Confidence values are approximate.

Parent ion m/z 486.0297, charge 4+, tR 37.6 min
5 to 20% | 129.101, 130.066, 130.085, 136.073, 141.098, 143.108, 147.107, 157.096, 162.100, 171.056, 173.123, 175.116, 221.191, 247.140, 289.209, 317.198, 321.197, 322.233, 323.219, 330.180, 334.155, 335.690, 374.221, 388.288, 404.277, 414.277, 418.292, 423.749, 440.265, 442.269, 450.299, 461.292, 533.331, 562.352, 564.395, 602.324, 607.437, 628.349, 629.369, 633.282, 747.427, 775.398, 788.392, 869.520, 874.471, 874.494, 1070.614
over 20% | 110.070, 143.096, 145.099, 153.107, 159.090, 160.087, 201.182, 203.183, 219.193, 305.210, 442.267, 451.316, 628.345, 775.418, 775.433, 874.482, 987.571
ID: [iTRAQ8plex]-HWFVLTDSSLK[iTRAQ8plex] (prob. 0.99)
PTMs: an iTRAQ 8-plex tag on the N-terminus and an iTRAQ 8-plex tag on K11; Calculated monoisotopic mass: 1940.0981 Da; Precursor mass error: -4.3 ppm; Bond coverage: 8 of 10; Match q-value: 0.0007; From protein: TRIO and F-actin-binding protein (Triobp, Q99KW3); Taxon: Mus musculus
Interpreted peaks: 451.316 y1, 159.090 Imm-W, 775.418 b3, 874.482 b4, 305.210 intact tag, 110.070 Imm-H, 987.571 b5, 628.349 b2, 414.277 a1, 564.395 y2, 442.269 b1, 602.324 b7^2+, 747.427 a3, 1070.614 b6-18

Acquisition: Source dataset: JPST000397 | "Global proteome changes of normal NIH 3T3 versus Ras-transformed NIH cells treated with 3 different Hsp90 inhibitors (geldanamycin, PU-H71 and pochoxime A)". The sample is from Mus musculus. Conditions of this sample: material: cultured fibroblast cells; time: 24 h treatment; medium: DMEM with 10% fetal bovine serum; mixed in run: normal NIH-3T3 and Ras-transformed NIH-3T3 cells treated with vehicle (DMSO), geldanamycin, PU-H71 or pochoxime A. The proteins underwent trypsin digestion. Source instrument: TripleTOF 5600.